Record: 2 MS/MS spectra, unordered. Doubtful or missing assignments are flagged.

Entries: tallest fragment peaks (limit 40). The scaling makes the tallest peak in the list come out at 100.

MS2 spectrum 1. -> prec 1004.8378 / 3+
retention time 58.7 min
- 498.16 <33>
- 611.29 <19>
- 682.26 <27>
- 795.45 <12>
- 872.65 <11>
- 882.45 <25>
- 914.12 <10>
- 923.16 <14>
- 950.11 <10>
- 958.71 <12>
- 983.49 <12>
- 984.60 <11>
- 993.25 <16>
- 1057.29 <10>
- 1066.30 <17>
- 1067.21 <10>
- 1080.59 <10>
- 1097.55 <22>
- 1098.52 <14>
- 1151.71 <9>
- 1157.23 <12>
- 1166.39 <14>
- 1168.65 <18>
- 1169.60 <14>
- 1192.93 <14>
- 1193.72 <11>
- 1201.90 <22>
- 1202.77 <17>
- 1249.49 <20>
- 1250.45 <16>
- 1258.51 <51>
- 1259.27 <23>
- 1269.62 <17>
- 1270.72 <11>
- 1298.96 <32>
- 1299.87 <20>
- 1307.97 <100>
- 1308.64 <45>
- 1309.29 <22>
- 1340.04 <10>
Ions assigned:
m/z 498.16: y3
m/z 611.29: y4
m/z 682.26: y5
m/z 795.45: y6
m/z 872.65: b16^2
m/z 882.45: y7
m/z 914.12: b17-18^2
m/z 923.16: b17^2
m/z 958.71: b18^2
m/z 983.49: y8
m/z 1066.30: b20^2
m/z 1080.59: y19^2 or y9-17
m/z 1097.55: y9
m/z 1098.52: y9 iso1
m/z 1157.23: b22-18^2
m/z 1166.39: b22^2
m/z 1168.65: y10
m/z 1169.60: y10 iso1
m/z 1201.90: b23^2
m/z 1258.51: b24^2
m/z 1269.62: y11
m/z 1270.72: y11 iso1
m/z 1307.97: y23^2
m/z 1340.04: b25^2
First choice: ELGVPIIMHDYLTGGFTANTSLAIYC(cam)R
Conf.: 99%
Mass error: +1.0 ppm; Matched intensity: 64%; From protein: Ribulose bisphosphate carboxylase large chain (rbcL, P00877); Residues the ladder does not order: E1-V4, P5-F16, C26-R27

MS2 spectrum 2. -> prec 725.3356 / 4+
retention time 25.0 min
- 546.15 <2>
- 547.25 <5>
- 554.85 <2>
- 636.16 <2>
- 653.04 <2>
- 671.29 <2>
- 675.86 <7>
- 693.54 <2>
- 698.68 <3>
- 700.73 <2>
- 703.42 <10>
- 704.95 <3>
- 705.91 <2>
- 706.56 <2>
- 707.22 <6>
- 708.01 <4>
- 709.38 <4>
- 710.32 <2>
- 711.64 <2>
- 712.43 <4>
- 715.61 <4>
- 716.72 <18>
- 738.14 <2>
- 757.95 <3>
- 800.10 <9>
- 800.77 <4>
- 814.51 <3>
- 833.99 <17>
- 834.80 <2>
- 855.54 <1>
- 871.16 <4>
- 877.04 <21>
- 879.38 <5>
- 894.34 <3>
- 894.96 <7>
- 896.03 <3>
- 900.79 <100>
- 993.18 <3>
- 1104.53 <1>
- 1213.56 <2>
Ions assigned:
m/z 757.95: y13^2
m/z 800.10: y21^3
m/z 814.51: y14^2
m/z 833.99: y22^3
m/z 877.04: y23^3
m/z 900.79: y24^3
m/z 993.18: y17^2
First choice: AQAETGEVKGHYLNATAGTC(cam)EEMM(ox)KR
Conf.: 55%
Alternatives: AQAETGEVKGHYLNATAGTC(cam)EEM(ox)MKR - 45%
The site of the modification is ambiguous.
From protein: Ribulose bisphosphate carboxylase large chain (rbcL, P00877)

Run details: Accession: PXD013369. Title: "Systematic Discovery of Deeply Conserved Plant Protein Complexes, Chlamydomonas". Sample species: Chlamydomonas reinhardtii. Conditions of this sample: run type: fraction series; material: whole cells; fraction: 50. Peptides were generated by digestion with trypsin. MS/MS fragmentation: CID. Fragment m/z values are accurate only to about 0.5.